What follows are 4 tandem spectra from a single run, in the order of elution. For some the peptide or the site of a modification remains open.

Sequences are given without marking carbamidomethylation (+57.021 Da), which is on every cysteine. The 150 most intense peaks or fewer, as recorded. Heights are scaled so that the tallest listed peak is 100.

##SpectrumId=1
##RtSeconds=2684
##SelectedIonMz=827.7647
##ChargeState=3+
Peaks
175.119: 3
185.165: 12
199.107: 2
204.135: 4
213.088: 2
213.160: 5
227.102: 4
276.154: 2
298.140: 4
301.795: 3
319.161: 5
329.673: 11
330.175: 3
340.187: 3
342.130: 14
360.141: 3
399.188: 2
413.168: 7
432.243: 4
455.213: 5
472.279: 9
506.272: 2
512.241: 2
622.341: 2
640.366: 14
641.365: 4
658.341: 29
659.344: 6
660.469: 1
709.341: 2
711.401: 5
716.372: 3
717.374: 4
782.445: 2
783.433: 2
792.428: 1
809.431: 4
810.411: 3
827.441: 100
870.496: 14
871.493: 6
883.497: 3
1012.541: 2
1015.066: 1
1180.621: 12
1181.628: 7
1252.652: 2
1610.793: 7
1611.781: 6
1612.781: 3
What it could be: unidentified
Neutral mass: 2480.272 Da

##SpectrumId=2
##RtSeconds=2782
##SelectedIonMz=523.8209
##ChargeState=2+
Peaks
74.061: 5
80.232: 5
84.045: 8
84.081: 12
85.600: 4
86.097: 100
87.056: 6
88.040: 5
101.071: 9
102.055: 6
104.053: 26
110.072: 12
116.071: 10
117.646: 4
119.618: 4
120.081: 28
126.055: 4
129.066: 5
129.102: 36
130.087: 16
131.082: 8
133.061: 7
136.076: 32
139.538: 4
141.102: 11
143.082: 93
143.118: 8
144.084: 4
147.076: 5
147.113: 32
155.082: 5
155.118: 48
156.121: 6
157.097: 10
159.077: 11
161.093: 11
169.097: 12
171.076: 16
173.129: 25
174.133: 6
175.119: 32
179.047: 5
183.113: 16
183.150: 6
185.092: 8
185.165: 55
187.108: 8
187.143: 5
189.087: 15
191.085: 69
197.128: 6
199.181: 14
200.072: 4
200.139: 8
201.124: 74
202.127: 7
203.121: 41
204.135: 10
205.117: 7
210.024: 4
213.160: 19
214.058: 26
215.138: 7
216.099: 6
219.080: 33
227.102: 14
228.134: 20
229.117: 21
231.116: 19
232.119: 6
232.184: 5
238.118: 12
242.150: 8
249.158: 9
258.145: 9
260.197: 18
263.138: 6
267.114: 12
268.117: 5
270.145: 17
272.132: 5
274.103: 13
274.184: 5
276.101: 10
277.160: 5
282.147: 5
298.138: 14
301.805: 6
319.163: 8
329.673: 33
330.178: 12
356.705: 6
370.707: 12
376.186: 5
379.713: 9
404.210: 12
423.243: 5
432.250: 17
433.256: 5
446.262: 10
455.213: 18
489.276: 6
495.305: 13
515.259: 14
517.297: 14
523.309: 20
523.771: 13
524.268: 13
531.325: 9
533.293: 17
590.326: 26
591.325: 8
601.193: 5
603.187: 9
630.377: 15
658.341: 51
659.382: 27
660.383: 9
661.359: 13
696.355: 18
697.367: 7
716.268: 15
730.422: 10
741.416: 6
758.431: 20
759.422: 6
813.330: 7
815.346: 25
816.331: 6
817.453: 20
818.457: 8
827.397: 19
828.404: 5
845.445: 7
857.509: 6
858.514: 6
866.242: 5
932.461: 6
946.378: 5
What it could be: unassigned
Neutral mass: 1045.627 Da

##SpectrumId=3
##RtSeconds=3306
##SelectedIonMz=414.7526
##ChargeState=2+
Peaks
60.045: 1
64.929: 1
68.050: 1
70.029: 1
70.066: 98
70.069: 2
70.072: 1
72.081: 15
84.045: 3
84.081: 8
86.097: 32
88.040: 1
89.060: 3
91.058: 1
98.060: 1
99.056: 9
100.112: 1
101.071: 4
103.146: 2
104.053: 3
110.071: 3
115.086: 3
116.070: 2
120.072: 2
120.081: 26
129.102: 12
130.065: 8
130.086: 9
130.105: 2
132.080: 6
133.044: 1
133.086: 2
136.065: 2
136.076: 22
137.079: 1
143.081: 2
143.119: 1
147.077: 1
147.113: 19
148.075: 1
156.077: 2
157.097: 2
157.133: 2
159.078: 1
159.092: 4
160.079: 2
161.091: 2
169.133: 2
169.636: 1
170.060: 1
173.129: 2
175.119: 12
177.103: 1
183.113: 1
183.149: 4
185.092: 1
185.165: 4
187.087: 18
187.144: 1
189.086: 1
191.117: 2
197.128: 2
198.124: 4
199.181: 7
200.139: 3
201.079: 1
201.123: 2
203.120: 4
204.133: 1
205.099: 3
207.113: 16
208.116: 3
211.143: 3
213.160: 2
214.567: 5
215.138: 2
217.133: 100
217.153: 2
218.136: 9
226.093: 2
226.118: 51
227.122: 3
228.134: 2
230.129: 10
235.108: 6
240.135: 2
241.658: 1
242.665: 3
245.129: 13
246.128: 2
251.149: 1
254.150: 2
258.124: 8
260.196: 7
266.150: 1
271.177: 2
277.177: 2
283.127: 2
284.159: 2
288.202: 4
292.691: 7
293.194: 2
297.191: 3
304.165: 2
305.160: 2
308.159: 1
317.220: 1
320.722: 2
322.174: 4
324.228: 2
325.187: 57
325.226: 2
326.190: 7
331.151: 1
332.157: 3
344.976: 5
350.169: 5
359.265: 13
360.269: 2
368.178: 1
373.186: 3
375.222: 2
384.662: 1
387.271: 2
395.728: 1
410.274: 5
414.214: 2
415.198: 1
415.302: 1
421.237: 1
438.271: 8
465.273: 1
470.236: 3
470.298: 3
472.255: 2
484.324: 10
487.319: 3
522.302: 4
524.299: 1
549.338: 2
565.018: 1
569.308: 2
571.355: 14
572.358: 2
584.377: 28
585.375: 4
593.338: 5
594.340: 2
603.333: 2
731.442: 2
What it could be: unknown
Neutral mass: 827.491 Da

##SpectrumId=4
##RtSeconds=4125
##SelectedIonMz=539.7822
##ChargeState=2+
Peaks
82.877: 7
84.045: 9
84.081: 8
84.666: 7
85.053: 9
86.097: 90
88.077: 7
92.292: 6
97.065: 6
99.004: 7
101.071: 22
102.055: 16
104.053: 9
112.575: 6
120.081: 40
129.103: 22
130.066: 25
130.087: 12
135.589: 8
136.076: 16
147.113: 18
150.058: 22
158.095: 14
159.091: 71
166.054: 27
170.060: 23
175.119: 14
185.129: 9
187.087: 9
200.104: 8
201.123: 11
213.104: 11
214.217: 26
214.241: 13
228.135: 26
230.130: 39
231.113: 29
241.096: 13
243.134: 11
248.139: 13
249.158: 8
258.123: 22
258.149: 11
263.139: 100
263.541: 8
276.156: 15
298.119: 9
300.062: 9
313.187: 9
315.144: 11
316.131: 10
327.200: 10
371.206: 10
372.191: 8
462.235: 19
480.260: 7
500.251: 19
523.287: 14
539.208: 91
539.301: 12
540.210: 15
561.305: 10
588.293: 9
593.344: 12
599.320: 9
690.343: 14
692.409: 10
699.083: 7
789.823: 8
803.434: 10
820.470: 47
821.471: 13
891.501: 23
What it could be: {"QFLEVWEK": "98%"}
Mods: none | Neutral mass: 1077.550 Da | Order taken from the database: Q1-F2
Peak labels:
m/z 84.045: imm(E-H2O)
m/z 84.081: imm(K-NH3)
m/z 86.097: imm(L/I)
m/z 101.071: a1
m/z 102.055: imm(E)
m/z 120.081: imm(F)
m/z 129.103: y1-H2O
m/z 130.087: y1-NH3
m/z 147.113: y1
m/z 159.091: imm(W)
m/z 248.139: a2
m/z 258.123: b2-H2O
m/z 258.149: y2-H2O
m/z 276.156: y2
m/z 371.206: b3-H2O
m/z 372.191: b3-NH3
m/z 462.235: y3
m/z 500.251: b4-H2O
m/z 561.305: y4
m/z 599.320: b5-H2O
m/z 690.343: y5
m/z 803.434: y6

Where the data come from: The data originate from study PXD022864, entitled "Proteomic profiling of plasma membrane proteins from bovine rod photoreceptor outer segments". The study's record names Bos taurus and Mus musculus. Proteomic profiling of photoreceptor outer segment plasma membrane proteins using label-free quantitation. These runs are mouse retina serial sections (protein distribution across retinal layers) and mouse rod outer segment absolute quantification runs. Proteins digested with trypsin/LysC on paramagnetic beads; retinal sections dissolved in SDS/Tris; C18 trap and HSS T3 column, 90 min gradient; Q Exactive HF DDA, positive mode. Experimental condition: material: retina serial section; section number: 4. Digested with trypsin. Fragmentation was carried out by HCD, with Q Exactive HF as the instrument.